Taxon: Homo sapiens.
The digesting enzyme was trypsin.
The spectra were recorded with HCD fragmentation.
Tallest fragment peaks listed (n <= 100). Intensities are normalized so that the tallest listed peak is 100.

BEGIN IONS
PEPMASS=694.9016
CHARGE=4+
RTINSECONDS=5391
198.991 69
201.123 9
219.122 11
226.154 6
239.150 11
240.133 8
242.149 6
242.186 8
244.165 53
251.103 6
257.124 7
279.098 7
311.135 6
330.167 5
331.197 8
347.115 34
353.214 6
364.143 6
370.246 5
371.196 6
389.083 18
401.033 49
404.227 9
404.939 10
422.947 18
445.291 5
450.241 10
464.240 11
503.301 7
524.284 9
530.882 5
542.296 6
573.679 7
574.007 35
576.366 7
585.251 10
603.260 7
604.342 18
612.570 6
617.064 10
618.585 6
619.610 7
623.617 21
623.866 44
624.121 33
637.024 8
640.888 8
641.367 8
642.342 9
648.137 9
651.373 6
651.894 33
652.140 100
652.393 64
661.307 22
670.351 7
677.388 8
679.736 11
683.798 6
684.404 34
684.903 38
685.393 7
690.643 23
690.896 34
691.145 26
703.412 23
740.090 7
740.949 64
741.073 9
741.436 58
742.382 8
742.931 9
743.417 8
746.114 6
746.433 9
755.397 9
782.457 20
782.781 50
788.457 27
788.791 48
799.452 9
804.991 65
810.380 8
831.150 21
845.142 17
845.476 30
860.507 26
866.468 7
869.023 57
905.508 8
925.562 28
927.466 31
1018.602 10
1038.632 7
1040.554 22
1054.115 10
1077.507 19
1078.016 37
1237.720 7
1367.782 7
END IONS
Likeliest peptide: GDIKQQAWIQKISELIKRPNVSPK (confidence 0.99)
Modifications: none | Calculated mass: 2775.5759 Da | Precursor mass error: +0.5 ppm | Bond coverage: 17 of 23 | Organism: Homo sapiens | Precursor neutral mass: 2775.577 Da | Stretches of unproven order: G1-I3, K17-R18, P19-V21, P23-K24
Assigned peaks:
- y2, 244.165
- y3, 331.197
- y6, 641.367
- y8, 925.562
- y9, 1038.632
- y10^2, 576.366
- y11^2, 640.888
- y12, 1367.782
- y12^2, 684.404
- y13^2, 740.949
- y14^2, 804.991
- y15^2, 869.023
- y17^2, 1018.602
- y18^2, 1054.115
- y20^3, 788.457
- y21^3, 831.150
- y21^4, 623.617
- b5, 542.296
- b6, 670.351
- b7^2, 371.196
- b8, 927.466
- b8^2, 464.240
- b9, 1040.554
- b22^3, 845.142
- y2-H2O, 226.154
- y15-NH3^2, 860.507
- y21-NH3^2, 1237.720
- b5-H2O, 524.284
- precursor-NH3^4, 690.643
- ISE internal, 330.167
- IKQ internal, 370.246
- y21^4 13C, 623.866
- y21^4 13C2, 624.121
- y12^2 13C, 684.903
- precursor-NH3^4 13C, 690.896
- precursor-NH3^4 13C2, 691.145
- y20^3 13C, 788.791
- b22^3 13C, 845.476